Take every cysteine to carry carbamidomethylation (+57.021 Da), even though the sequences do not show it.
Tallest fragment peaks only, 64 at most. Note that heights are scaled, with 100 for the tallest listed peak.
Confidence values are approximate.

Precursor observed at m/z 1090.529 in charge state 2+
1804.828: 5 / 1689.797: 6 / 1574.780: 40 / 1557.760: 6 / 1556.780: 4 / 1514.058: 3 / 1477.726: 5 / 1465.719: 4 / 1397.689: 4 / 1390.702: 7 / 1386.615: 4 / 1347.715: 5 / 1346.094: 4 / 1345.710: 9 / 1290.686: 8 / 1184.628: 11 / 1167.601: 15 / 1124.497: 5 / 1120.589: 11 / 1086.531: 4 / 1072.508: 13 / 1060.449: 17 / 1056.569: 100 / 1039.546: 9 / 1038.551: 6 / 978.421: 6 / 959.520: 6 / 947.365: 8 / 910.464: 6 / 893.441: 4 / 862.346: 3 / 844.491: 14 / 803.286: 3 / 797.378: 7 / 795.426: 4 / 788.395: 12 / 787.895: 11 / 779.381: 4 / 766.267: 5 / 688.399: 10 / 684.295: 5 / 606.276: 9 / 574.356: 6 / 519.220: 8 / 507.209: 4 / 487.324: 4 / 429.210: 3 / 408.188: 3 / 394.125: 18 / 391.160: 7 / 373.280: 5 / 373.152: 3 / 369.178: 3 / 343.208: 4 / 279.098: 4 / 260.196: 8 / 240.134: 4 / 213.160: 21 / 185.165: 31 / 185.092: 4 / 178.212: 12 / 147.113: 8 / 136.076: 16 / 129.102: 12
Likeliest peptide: not identified

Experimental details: Derived from Borreliella burgdorferi. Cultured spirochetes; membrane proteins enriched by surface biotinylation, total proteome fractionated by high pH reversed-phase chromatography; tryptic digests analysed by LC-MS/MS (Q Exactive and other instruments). Sample conditions: run type: fraction series; strain: B31-5A4; extract: total proteome, high pH reversed-phase fractionation; fraction: fraction 2.